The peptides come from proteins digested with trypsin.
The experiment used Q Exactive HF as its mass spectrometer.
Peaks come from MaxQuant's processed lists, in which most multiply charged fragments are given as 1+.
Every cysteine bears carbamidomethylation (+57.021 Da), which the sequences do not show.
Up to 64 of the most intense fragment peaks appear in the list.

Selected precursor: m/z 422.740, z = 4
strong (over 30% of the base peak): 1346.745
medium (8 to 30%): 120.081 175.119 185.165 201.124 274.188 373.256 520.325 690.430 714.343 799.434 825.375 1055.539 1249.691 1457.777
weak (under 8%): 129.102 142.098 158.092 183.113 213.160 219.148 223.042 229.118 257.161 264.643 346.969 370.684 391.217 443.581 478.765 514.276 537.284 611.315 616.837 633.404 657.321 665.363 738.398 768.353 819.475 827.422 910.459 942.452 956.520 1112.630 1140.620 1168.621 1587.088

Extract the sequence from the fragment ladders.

The 4+ precursor at m/z 422.740 corresponds to a neutral mass of 1686.931 Da.

Reading the y ions from the C-terminus, with water plus a proton (19.018) as the start:
y1 175.119: +156.101 = R
y2 274.188: +99.069 = V
y3 373.256: +99.068 = V
y4 520.325: +147.069 = F
y5 633.404: +113.079 = L/I
y6 690.430: +57.026 = G
y7 819.475: +129.045 = E
y9 1112.630: +293.155 = a gap consistent with H + R
y10 1249.691: +137.061 = H
y11 1346.745: +97.054 = P
Mass difference, last y ion to MH+: 341.19 = an unassigned stretch

b fragments, read from the N-terminus, starting with one proton (1.007):
b2 213.160: +212.153 = a gap consistent with L/I + V
b ion 1055.539: +842.379 = an unassigned stretch
b ion 1168.621: +113.082 = L/I

The complement of y 1346.745 lies 129.04 from b 213.160: E

Partial sequence: <gap 212.153>EPH<gap 293.155>EGLFVVR. Leu and Ile weigh the same, so both are written L.

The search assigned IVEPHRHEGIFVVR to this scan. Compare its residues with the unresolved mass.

IV weighs 212.152, for the gap of 212.153.
RH weighs 293.160, for the gap of 293.155.
Total: 1686.932 Da calculated, 1686.931 Da from the precursor.

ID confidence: 99%
Matched peaks:
y(1): 175.119
y(2): 274.188
y(3): 373.256
y(4): 520.325
y(5): 633.404
y(6): 690.430
y(7): 819.475
y(8)^2: 478.765
y(9): 1112.630
y(10): 1249.691
y(11): 1346.745
y(12)^2: 738.398
b(2): 213.160
b(9): 1055.539
b(10): 1168.621
y(1)-NH3: 158.092
y(2)-NH3: 257.161
y(10)-NH3^2: 616.837
y(11)-NH3^2: 665.363
y(12)-H2O: 1457.777
a(2): 185.165
a(10): 1140.620
internal VE-CO: 201.124
internal VE: 229.118
internal PHRHE: 657.321
internal PHRHEG: 714.343
imm F: 120.081